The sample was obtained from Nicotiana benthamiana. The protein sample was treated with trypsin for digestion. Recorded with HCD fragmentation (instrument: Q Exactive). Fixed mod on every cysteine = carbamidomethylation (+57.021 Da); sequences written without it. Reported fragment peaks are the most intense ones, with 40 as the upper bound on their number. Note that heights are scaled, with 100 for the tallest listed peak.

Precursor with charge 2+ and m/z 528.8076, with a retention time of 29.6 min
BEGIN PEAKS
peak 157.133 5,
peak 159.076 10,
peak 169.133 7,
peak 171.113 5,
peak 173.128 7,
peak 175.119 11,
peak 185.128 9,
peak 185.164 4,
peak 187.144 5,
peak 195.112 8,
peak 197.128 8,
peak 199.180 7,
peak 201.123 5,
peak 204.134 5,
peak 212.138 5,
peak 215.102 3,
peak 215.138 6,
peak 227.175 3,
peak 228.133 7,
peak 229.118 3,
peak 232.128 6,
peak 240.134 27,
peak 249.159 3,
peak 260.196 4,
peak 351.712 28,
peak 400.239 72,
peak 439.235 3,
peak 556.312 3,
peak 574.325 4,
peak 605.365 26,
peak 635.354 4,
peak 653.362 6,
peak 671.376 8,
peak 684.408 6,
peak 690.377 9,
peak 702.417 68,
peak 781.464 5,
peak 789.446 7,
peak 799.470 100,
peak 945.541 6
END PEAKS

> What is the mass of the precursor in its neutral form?
In daltons, 1055.601, from (m/z − 1.00728) × 2.

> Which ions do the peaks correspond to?
b2+ 159.076, int. VP-CO 169.133, int. TV-CO 173.128, int. TL-CO 187.144, int. PP 195.112, int. VP 197.128, int. TV 201.123, int. TL 215.138, b3-H2O+ 240.134, y2+ 260.196, y6++ 351.712, y7++ 400.239, int. PPPF 439.235, int. PPFTL 556.312, y5+ 605.365, int. PPPFTL 653.362, y6-H2O+ 684.408, y6+ 702.417, y7-H2O+ 781.464, y7+ 799.470

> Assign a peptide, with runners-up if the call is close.
GTVPPPFTLK (99%)